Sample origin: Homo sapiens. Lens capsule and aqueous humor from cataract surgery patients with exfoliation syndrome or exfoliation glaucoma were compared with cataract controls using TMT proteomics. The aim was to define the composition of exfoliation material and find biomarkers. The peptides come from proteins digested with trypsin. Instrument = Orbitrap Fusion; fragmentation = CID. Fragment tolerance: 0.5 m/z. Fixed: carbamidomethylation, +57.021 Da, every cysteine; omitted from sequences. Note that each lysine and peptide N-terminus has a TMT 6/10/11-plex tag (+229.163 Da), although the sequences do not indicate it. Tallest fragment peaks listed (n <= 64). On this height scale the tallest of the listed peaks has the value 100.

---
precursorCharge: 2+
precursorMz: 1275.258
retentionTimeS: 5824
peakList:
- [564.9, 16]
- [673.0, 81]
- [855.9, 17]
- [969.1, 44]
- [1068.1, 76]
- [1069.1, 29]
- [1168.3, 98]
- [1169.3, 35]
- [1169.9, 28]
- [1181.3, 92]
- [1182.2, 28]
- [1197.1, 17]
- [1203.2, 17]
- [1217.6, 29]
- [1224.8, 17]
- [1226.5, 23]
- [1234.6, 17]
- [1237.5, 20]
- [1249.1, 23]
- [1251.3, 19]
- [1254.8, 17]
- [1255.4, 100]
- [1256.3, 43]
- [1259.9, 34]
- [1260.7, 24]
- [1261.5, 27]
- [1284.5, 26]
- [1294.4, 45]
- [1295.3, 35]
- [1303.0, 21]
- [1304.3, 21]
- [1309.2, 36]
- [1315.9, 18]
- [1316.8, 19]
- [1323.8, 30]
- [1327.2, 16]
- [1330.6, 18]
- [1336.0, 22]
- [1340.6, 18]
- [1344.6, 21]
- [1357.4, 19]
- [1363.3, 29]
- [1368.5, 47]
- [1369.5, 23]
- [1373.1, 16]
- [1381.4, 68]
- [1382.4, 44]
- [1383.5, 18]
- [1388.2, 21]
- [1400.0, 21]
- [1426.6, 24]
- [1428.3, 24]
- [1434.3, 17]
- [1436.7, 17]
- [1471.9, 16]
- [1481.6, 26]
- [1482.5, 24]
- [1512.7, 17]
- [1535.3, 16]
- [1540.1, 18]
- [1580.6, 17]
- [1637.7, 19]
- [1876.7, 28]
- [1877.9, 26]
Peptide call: ATYFGSIVLLSPAVIDSPLK
Est. probability: 90%
Molecular formula: C115[13C]8H199N23[15N]2O32; Theoretical neutral mass: 2548.4922 Da; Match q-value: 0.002; Protein match: Phospholipid transfer protein (PLTP, P55058); Residues: 305-324; Organism: Homo sapiens; Measured neutral mass: 2548.501 Da; Order not fixed by the main ion series: A1-Y3, F4-I7, P12-D16, S17-K20
Fragment annotation:
y4	673.0
y9	1168.3
y10	1255.4
y11	1368.5
y12	1481.6
y13	1580.6
b3	564.9
b7	969.1
b8	1068.1
b9	1181.3
b10	1294.4
b11	1381.4
b16	1876.7
b8+i	1069.1
y9+i	1169.3
b9+i	1182.2
y10+i	1256.3
b10+i	1295.3
y11+i	1369.5
b11+i	1382.4
y12+i	1482.5
b16+i	1877.9